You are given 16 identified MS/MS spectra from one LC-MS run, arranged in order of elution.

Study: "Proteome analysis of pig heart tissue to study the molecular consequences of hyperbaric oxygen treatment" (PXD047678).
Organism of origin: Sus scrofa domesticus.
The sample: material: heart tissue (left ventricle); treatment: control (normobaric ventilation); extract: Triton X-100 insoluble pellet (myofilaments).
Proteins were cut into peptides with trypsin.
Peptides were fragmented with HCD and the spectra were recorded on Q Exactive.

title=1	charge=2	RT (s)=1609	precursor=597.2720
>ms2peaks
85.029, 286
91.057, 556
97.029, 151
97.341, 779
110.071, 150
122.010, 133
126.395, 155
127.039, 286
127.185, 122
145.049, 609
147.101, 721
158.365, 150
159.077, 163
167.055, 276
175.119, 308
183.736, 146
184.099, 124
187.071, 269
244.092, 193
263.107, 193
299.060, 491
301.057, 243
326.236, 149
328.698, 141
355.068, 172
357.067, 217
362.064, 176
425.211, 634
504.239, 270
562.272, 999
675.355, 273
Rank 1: DAGM(+15.99)QLHSYR (0.99)
Mods: oxidation on M4
Elemental formula: C49H76N16O17S
Matched intensity: 34%
Ion assignments: y4 at 562.272, y3 at 425.211, y1 at 175.119, y5 at 675.355, y8 2+ at 504.239, b2 at 187.071, b3 at 244.092, a2 at 159.077, Imm-H at 110.071

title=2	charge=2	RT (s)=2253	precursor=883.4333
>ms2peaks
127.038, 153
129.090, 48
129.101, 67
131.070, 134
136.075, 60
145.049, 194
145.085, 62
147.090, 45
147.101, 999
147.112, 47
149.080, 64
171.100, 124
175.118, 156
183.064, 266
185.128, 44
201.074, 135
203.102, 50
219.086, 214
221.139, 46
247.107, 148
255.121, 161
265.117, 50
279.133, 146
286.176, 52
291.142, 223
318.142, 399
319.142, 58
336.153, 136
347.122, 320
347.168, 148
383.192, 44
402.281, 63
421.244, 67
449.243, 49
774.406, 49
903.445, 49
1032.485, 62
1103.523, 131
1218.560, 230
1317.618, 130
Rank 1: YTALVDAEEQEDVKR (0.99)
Mods: none
Elemental formula: C75H120N20O29
Matched intensity: 33%
Organism: Sus scrofa
Ion assignments: b3-H2O at 318.142, y10 at 1218.560, y1 at 175.118, b2-H2O at 247.107, b3 at 336.153, y9 at 1103.523, y11 at 1317.618, a4 at 421.244, y3 at 402.281, y8 at 1032.485, Imm-Y at 136.075, internal TAL at 286.176, b2 at 265.117, y7 at 903.445, b4 at 449.243, y6 at 774.406

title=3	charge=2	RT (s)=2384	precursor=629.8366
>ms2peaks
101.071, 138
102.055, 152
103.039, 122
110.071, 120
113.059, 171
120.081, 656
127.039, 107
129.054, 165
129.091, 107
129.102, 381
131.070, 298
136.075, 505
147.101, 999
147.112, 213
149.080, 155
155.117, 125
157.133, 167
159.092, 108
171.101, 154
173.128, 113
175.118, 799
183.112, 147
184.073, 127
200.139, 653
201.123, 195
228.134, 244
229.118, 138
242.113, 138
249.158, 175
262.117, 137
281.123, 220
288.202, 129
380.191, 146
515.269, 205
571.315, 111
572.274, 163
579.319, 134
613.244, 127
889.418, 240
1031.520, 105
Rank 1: NITEIADLNQK (0.90)
Mods: none
Elemental formula: C53H91N15O20
Matched intensity: 21%
Ion assignments: a2 at 200.139, y1-H2O at 129.102, b2 at 228.134, y1 at 147.112, Imm-E at 102.055, Imm-Q at 101.071, b5 at 571.315, y9 at 1031.520

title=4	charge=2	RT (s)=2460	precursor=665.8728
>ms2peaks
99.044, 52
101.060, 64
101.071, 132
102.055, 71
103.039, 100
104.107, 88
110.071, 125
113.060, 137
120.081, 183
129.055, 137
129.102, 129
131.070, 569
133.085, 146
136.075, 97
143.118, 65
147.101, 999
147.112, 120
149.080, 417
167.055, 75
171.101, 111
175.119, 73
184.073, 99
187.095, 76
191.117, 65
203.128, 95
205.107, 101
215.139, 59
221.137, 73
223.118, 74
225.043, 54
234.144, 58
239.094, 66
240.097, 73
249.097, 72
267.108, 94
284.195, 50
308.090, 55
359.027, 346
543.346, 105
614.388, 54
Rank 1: FAQEQIAPLVSK (0.90)
Mods: none
Elemental formula: C61H99N15O18
Matched intensity: 16%
Ion assignments: Imm-F at 120.081, Imm-Q at 101.071, y1-H2O at 129.102, y1 at 147.112, y5 at 543.346, Imm-E at 102.055, a2 at 191.117, y2 at 234.144, y6 at 614.388

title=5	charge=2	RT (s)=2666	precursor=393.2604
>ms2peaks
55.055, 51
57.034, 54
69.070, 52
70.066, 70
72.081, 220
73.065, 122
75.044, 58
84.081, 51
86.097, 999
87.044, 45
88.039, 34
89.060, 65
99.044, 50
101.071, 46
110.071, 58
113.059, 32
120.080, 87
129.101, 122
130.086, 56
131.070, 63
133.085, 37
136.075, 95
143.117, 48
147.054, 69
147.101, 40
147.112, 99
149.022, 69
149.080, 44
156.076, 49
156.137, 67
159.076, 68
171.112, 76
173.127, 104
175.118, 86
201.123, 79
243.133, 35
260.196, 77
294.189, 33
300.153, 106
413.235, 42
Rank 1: IGLEIIK (0.90)
Mods: none
Elemental formula: C37H68N8O10
Matched intensity: 46%
Ion assignments: Imm-L/I at 86.097, y1-H2O at 129.101, internal GLE at 300.153, y1 at 147.112, y2 at 260.196, b2 at 171.112, y1-NH3 at 130.086, Imm-K-NH3 at 84.081, a2 at 143.117, b4 at 413.235

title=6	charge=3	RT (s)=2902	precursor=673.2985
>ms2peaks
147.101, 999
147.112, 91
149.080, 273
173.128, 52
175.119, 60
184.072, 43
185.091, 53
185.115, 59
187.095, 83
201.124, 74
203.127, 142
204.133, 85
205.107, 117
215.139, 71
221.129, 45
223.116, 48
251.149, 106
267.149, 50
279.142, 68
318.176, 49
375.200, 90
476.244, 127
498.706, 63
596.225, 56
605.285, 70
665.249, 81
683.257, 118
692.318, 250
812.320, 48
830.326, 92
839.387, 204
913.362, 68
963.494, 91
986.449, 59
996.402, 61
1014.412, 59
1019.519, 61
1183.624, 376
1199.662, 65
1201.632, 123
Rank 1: LHDDDSFTTFFSETGNGK (0.99)
Mods: none
Elemental formula: C88H124N22O33
Matched intensity: 35%
Ion assignments: y7 at 692.318, y8 at 839.387, y5 at 476.244, b6 at 683.257, b2 at 251.149, b7 at 830.326, y1 at 147.112, y4 at 375.200, y2 at 204.133, b6-H2O at 665.249, y6 at 605.285, b8-H2O at 913.362, y9 at 986.449, b9-H2O at 1014.412, b5 at 596.225, y3 at 318.176, b7-H2O at 812.320

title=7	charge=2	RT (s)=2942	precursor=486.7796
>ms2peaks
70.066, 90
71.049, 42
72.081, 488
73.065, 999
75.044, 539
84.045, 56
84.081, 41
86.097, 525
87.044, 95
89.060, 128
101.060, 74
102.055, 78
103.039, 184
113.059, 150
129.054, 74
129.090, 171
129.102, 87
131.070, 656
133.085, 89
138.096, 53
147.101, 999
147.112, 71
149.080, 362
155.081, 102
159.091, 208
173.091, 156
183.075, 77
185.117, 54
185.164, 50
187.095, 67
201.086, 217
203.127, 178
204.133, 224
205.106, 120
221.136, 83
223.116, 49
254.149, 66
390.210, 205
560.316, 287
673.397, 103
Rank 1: EAVLGLWGK (0.99)
Mods: none
Elemental formula: C46H73N11O12
Matched intensity: 34%
Ion assignments: Imm-L/I at 86.097, Imm-V at 72.081, y5 at 560.316, y2 at 204.133, b2 at 201.086, Imm-W at 159.091, y3 at 390.210, a2 at 173.091, y6 at 673.397, y1-H2O at 129.102, a1 at 102.055, b2-H2O at 183.075, y1 at 147.112, Imm-E-H2O at 84.045, Imm-K-NH3 at 84.081

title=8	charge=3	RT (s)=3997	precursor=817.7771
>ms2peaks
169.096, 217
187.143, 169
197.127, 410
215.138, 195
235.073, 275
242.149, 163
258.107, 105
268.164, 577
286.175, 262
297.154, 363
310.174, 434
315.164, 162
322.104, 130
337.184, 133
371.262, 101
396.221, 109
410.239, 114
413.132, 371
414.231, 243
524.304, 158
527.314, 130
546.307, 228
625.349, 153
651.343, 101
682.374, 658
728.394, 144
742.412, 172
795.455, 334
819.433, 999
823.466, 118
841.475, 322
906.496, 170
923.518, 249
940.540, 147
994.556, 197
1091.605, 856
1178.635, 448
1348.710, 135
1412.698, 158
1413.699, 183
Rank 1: ITALQSAGVVVSM(+15.99)SPAQLGTTIYK (0.98)
Mods: oxidation on M13
Elemental formula: C108H183N27O35S
Matched intensity: 81%
Organism: Sus scrofa
Ion assignments: y10 at 1091.605, y6 at 682.374, b3-H2O at 268.164, y11 at 1178.635, y2 at 310.174, b2-H2O at 197.127, internal PAQ at 297.154, y7 at 795.455, b9 at 841.475, internal SM(+15.99) at 235.073, b3 at 286.175, y8 at 923.518, internal TALQ at 414.231, y10 2+ at 546.307, internal PA at 169.096, y9 at 994.556, b2 at 215.138, y13 isotope at 1413.699, b8 at 742.412, y8-NH3 at 906.496, a2 at 187.143, internal LQ at 242.149, internal SAGV at 315.164, y13 at 1412.698, y4 at 524.304, y5 at 625.349, b10 at 940.540, y13-CH4SO at 1348.710, b5 at 527.314, internal SM(+15.99)S at 322.104, b9-H2O at 823.466, internal PAQL at 410.239

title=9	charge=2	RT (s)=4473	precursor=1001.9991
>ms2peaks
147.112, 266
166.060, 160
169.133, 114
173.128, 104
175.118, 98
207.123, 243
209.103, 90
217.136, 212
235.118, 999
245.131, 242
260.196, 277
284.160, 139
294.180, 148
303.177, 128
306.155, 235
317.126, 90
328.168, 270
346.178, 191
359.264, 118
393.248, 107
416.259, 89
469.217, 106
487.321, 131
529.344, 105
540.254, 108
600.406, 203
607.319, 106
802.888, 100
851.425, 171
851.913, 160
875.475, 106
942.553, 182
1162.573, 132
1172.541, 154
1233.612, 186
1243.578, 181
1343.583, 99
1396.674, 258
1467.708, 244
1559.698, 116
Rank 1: STIPHAYATADC(+57.02)DLGAVLK (0.99)
Mods: carbamidomethylation on C12
Elemental formula: C87H139N23O29S
Matched intensity: 36%
Ion assignments: y2 at 260.196, y1 at 147.112, y13 at 1396.674, y14 at 1467.708, internal PHA at 306.155, y6 at 600.406, y12 at 1233.612, b3-H2O at 284.160, y11 at 1162.573, y5 at 487.321, y3 at 359.264, internal PHAYA at 540.254, b6 at 607.319, internal PHAY at 469.217, y15 2+ at 802.888

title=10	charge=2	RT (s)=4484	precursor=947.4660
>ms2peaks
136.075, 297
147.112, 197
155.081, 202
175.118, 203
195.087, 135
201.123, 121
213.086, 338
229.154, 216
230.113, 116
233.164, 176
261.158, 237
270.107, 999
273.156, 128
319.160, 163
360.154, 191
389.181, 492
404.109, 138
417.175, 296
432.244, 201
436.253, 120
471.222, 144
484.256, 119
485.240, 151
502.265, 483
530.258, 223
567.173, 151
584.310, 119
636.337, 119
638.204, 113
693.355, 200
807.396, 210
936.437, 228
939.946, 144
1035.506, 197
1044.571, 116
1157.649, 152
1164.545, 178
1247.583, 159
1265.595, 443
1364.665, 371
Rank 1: (+42.01)-MDDYAVLSDAELAAVLR (0.90)
Mods: acetylation on the N-terminus
Elemental formula: C82H132N20O29S
Matched intensity: 13%
Organism: Sus scrofa
Ion assignments: Imm-Y at 136.075, y1 at 175.118, y11 at 1157.649, b4 at 567.173, b3 at 404.109, y10 at 1044.571, b5 at 638.204

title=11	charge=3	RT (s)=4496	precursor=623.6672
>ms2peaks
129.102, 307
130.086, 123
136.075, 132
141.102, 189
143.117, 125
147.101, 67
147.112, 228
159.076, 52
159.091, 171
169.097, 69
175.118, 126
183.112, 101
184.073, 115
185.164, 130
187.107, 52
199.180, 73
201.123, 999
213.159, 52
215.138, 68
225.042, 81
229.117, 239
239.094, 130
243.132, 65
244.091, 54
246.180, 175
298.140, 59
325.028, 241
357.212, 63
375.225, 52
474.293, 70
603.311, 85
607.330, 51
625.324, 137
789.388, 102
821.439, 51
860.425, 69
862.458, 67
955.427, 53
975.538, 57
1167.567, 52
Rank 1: DLSATLC(+57.02)HDGILVVEVK (0.90)
Mods: carbamidomethylation on C7
Elemental formula: C81H137N21O27S
Matched intensity: 45%
Organism: Sus scrofa
Ion assignments: a2 at 201.123, y1-H2O at 129.102, b2 at 229.117, y1 at 147.112, y2 at 246.180, y1-NH3 at 130.086, y4 at 474.293, y3-H2O at 357.212, b3-H2O at 298.140, y3 at 375.225

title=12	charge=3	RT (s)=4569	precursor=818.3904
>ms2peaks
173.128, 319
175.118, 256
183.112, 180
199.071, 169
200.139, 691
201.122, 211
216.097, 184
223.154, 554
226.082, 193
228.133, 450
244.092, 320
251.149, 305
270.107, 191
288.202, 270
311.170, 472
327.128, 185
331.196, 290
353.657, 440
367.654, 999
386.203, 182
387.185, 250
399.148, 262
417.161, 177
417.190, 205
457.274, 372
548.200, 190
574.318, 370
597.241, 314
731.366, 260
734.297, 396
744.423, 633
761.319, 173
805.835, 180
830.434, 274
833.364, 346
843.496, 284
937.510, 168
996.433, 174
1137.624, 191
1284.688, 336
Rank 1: HIDC(+57.02)AHVYQNENEVGLGLQEK (0.90)
Mods: carbamidomethylation on C4
Elemental formula: C104H161N31O36S
Matched intensity: 51%
Ion assignments: b6 2+ at 367.654, y7 at 744.423, a2 at 223.154, internal GLG at 228.133, b6 at 734.297, y5 at 574.318, b7 at 833.364, internal NE at 244.092, b5 at 597.241, b2 at 251.149, y8 at 843.496, y3-NH3 at 387.185, b7 2+ at 417.190, internal NE-H2O at 226.082, internal NE-CO at 216.097, y3-H2O at 386.203, b13 2+ at 805.835, b8 at 996.433

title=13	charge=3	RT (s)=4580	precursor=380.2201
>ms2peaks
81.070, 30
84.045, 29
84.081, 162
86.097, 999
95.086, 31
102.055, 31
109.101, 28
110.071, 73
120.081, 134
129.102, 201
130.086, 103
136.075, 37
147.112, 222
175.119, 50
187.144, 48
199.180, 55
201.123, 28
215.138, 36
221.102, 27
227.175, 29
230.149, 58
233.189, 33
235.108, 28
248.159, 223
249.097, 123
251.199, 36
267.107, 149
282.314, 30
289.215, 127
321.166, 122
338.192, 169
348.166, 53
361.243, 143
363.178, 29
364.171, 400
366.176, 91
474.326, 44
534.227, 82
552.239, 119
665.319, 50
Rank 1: EHVADLLLTK (0.99)
Mods: none
Elemental formula: C51H87N13O16
Matched intensity: 70%
Ion assignments: Imm-L/I at 86.097, y2 at 248.159, y1 at 147.112, y1-H2O at 129.102, Imm-K-NH3 at 84.081, b2 at 267.107, y3 at 361.243, b2-H2O at 249.097, b5 at 552.239, y1-NH3 at 130.086, b3 at 366.176, b5-H2O at 534.227, Imm-H at 110.071, y2-H2O at 230.149, internal LL-CO at 199.180, b3-H2O at 348.166, b6 at 665.319, internal LT-CO at 187.144, y4 at 474.326, internal LT at 215.138, a1 at 102.055, Imm-E-H2O at 84.045, internal LL at 227.175

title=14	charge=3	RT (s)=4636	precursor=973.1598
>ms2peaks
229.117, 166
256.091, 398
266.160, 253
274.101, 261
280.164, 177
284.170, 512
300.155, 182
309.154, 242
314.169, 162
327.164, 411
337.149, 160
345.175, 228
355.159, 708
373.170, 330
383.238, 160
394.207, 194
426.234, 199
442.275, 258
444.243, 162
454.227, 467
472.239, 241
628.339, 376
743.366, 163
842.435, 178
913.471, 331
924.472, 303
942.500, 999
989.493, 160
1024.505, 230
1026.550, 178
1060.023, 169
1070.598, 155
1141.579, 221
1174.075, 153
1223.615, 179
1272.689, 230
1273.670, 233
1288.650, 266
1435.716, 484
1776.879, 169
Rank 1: EGSVVVDLAAEAGGNFETTKPGELYVHK (0.90)
Mods: none
Elemental formula: C129H201N33O44
Matched intensity: 67%
Ion assignments: y8 at 942.500, b4-H2O at 355.159, y2 at 284.170, b5-H2O at 454.227, b3-H2O at 256.091, y11-NH3 2+ at 628.339, b4 at 373.170, y17 2+ at 924.472, b3 at 274.101, y2-H2O at 266.160, b5 at 472.239, y19 2+ at 1024.505, y11 at 1272.689, a4 at 345.175, b12 at 1141.579, internal DLA at 300.155, y23 2+ at 1223.615, y20 2+ at 1060.023, y16 at 1776.879, internal DL at 229.117, internal VVD at 314.169, a5 at 444.243, y3 at 383.238, y9 at 1070.598, y22 2+ at 1174.075
Likely also present: VNPTVFFDIAVDGEPLGR (2+, m/z 973.50): y4 at 442.275, y7 at 743.366, y8 at 842.435, y9 at 913.471, y10 at 1026.550, y12 at 1288.650, y13 at 1435.716

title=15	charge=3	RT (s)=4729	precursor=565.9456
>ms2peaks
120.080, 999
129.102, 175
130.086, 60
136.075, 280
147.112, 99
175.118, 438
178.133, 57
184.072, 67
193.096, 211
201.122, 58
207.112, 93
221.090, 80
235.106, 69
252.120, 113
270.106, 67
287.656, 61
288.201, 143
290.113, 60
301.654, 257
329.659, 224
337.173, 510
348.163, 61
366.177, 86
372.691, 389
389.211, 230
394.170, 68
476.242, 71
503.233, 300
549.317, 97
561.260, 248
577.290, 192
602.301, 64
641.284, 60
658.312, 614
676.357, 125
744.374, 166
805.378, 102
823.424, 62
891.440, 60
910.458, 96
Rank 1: HLDHVAAFFPGDVDR (0.99)
Mods: none
Elemental formula: C77H110N22O22
Matched intensity: 69%
Ion assignments: Imm-F at 120.080, y6 at 658.312, b6 2+ at 337.173, y1 at 175.118, b7 2+ at 372.691, b4 at 503.233, b5 2+ at 301.654, y5 at 561.260, y3 at 389.211, y6 2+ at 329.659, b7 at 744.374, b4 2+ at 252.120, y7 at 805.378, b3 at 366.177, internal PGD at 270.106, b5 at 602.301, b3-H2O at 348.163, b8 at 891.440, y6-NH3 at 641.284

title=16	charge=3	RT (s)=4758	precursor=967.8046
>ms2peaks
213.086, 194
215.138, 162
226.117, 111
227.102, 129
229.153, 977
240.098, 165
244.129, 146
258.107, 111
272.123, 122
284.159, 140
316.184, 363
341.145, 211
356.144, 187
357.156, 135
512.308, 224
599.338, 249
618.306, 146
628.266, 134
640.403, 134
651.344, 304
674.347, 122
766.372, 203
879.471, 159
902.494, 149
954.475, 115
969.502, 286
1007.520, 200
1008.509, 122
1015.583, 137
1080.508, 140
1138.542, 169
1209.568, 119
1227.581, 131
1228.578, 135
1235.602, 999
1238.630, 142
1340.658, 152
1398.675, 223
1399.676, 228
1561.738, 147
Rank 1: KVEEIPEEWSLYYPMQLDLAYER (0.99)
Mods: none
Elemental formula: C134H197N29O41S
Matched intensity: 48%
Ion assignments: y10 at 1235.602, y5 at 651.344, b5 at 599.338, y11 isotope at 1399.676, y11 at 1398.675, y6 at 766.372, y8 at 1007.520, internal PEE at 356.144, y9 at 1138.542, y7 at 879.471, b11 at 1340.658, y12 at 1561.738, y10 2+ at 618.306, internal PMQ at 357.156, b10 isotope at 1228.578, b10 at 1227.581, b10-H2O at 1209.568, b8 at 954.475